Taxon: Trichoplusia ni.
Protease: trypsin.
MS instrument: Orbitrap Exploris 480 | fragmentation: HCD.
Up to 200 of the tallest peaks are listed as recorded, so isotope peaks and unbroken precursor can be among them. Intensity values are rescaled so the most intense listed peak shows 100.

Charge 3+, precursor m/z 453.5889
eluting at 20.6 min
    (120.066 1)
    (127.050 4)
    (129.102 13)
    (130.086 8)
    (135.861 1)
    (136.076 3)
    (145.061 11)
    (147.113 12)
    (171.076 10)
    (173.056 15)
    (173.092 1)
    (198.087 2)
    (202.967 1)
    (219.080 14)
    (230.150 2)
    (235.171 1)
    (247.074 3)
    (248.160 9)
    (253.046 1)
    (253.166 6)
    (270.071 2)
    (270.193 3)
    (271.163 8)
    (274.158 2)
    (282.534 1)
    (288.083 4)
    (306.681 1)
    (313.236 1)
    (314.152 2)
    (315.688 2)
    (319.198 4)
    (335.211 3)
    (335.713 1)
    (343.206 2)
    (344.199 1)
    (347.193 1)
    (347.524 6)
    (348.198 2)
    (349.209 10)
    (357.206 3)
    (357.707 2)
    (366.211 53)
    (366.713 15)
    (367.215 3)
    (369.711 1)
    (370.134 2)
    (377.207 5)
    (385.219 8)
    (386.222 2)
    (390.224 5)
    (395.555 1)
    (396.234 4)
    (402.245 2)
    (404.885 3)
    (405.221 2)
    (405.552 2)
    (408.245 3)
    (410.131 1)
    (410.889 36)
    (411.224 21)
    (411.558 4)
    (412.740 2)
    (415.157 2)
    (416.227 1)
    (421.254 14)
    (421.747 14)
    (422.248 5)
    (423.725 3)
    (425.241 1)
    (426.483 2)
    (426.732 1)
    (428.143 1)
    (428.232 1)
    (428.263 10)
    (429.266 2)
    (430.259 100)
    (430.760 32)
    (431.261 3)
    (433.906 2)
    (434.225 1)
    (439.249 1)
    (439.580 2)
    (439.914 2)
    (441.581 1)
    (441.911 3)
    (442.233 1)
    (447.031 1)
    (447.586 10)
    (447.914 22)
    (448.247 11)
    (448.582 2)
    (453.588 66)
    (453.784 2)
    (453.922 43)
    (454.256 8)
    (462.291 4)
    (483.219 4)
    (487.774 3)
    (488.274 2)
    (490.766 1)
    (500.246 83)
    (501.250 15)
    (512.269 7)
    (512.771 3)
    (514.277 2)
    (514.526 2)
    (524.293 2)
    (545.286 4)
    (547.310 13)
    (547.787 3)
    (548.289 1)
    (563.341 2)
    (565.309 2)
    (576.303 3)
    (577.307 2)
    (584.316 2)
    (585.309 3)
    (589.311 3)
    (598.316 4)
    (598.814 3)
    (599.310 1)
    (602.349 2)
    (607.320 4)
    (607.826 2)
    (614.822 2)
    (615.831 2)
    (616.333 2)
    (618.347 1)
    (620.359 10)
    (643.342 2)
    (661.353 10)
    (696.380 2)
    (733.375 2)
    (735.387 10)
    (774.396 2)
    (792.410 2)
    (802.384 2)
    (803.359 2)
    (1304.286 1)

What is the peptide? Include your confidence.
LRDDLRRDATK
ID confidence: 99%

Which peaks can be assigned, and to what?
y1-H2O 129.102, y1-NH3 130.086, y1 147.113, internal AT 173.092, y2-H2O 230.150, y2 248.160, b2-NH3 253.166, b2 270.193, y3 319.198, b3 385.219, b3 M+1 386.222, y7-H2O²⁺ 421.254, y7-NH3²⁺ 421.747, y7-NH3²⁺ M+1 422.248, y7²⁺ 430.259, y7²⁺ M+1 430.760, y7²⁺ M+2 431.261, y4 434.225, precursor-H2O³⁺ 447.586, precursor-NH3³⁺ 447.914, precursor-NH3³⁺ M+1 448.247, precursor-NH3³⁺ M+2 448.582, precursor³⁺ 453.588, precursor³⁺ M+1 453.922, precursor³⁺ M+2 454.256, b4-NH3 483.219, y8²⁺ 487.774, y8²⁺ M+1 488.274, b4 500.246, b4 M+1 501.250, b8-NH3²⁺ 512.269, b8-NH3²⁺ M+1 512.771, y9²⁺ 545.286, b9-NH3²⁺ 547.787, b9-NH3²⁺ M+1 548.289, b10-NH3²⁺ 598.316, b10-NH3²⁺ M+1 598.814, b10-NH3²⁺ M+2 599.310, y10-NH3²⁺ 614.822

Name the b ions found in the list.
b2, b3 and b4.